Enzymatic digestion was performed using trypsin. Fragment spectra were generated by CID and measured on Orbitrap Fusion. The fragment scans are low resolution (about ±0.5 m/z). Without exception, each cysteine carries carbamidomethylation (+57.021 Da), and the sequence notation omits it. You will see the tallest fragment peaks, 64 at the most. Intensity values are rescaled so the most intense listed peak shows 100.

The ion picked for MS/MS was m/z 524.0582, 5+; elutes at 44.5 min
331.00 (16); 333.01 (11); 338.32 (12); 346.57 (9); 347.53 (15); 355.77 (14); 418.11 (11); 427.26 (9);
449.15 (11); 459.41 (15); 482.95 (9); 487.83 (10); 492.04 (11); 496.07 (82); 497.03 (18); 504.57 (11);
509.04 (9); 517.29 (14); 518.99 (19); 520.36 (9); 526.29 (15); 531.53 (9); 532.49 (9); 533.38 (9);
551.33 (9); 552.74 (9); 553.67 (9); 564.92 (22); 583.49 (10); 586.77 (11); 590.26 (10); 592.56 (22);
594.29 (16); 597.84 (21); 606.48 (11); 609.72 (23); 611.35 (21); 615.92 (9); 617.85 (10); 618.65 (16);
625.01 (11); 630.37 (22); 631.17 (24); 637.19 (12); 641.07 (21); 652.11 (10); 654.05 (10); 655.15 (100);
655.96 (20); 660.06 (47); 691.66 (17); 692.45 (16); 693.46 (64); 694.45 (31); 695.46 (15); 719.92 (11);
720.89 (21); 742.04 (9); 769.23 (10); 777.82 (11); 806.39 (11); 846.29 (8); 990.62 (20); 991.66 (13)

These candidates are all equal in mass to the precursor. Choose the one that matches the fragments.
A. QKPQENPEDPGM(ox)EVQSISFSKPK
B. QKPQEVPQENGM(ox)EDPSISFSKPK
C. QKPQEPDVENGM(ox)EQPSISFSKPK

B; QKPQEVPQENGM(ox)EDPSISFSKPK. Matching b and y ions: 10 for A, 17 for B and 12 for C.

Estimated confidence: 0.99
Ion assignments:
459.41,y4
496.07,y9^2+
606.48,y5
611.35,b5
617.85,y11^2+
693.46,y6
694.45,y6 isotope
719.92,y13^2+
806.39,y7
990.62,y9
991.66,y9 isotope